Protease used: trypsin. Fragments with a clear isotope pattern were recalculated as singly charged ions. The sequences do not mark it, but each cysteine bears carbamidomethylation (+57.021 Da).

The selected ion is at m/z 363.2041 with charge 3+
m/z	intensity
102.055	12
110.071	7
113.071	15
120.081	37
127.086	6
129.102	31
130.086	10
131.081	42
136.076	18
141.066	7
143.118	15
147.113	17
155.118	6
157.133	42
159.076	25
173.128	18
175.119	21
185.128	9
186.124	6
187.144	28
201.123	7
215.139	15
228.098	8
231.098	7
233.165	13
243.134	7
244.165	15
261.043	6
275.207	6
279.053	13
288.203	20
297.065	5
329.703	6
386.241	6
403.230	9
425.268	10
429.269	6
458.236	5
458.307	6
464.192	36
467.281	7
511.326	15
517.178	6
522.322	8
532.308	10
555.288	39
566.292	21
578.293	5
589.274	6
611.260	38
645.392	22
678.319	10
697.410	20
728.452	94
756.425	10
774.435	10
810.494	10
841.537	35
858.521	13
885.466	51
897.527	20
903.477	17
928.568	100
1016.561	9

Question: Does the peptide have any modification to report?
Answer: Modifications to report: none.

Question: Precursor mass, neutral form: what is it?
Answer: 1086.590 Da. Working: subtract the proton mass 1.00728 from the m/z, then multiply by 3.

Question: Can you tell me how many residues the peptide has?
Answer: The peptide is 9 residues long.

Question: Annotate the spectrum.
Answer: y1 +K 147.113; y2 +K 275.207; y4 +EQ 532.308; y5 +L 645.392; y6 +E 774.435; y7 +E 903.477; y8 +L 1016.561; b2 +AL 185.128; y1-H2O 129.102; y1-NH3 130.086; y3-NH3 386.241; y6-H2O 756.425; y7-H2O 885.466; a2 157.133; imm E 102.055

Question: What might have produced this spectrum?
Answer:
#1 ALEELEQKK [99%]